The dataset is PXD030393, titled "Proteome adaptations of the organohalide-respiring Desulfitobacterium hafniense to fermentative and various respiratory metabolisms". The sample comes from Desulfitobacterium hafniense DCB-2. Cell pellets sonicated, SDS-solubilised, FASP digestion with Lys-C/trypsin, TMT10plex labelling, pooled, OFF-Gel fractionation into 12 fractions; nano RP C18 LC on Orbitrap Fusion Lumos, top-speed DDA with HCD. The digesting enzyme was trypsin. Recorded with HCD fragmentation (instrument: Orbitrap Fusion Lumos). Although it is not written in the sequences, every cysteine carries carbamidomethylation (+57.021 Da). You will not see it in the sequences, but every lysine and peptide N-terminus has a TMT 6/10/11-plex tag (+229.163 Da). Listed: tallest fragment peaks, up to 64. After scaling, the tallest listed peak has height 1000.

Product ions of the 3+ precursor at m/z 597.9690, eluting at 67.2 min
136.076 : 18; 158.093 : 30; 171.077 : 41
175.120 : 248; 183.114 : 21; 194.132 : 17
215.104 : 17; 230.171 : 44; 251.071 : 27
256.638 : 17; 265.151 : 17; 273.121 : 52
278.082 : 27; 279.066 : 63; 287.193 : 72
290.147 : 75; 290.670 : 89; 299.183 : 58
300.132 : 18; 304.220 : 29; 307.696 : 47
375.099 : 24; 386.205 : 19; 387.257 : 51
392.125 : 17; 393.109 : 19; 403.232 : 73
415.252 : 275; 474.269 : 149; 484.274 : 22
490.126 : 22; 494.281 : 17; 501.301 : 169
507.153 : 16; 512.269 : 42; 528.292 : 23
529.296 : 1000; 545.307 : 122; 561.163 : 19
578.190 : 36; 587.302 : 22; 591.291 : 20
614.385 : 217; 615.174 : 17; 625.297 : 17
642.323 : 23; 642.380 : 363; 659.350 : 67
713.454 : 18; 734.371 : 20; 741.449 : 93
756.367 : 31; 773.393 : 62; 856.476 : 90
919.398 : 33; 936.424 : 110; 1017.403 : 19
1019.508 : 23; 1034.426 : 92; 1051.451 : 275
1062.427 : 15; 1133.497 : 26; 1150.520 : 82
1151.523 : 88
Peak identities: 158.093 (y(1)-NH3), 175.120 (y(1)), 215.104 (int(VD)), 230.171 (whole tag), 251.071 (int(DM[Dioxidation]-CO)), 273.121 (y(2)-NH3), 278.082 (int(M[Dioxidation]N)), 279.066 (int(DM[Dioxidation])), 287.193 (b(1)), 290.147 (y(2)), 300.132 (int(NNA)), 386.205 (y(3)-NH3), 387.257 (a(2)), 392.125 (int(M[Dioxidation]NN)), 393.109 (int(DM[Dioxidation]N)), 403.232 (y(3)), 415.252 (b(2)), 474.269 (y(4)), 501.301 (a(3)), 507.153 (int(DM[Dioxidation]NN)), 512.269 (b(3)-NH3), 529.296 (b(3)), 545.307 (y(5)), 614.385 (a(4)), 642.323 (y(6)-NH3), 642.380 (b(4)), 659.350 (y(6)), 713.454 (a(5)), 741.449 (b(5)), 756.367 (y(7)-NH3), 773.393 (y(7)), 856.476 (b(6)), 919.398 (y(8)-NH3), 936.424 (y(8)), 1019.508 (b(7)), 1034.426 (y(9)-NH3), 1051.451 (y(9)), 1133.497 (y(10)-NH3), 1150.520 (y(10)), 1151.523 (y(10) isotope)
Best hit: GQNIVDM[Dioxidation]NNAAIDR (90%)
PTMs: dioxidation on M7
Matched intensity: 87%
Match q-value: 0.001
Protein: Pyruvate:ferredoxin oxidoreductase (Dhaf_0054, B8FY18)
Measured neutral mass: 1790.885 Da
Residues whose order the peaks leave open: none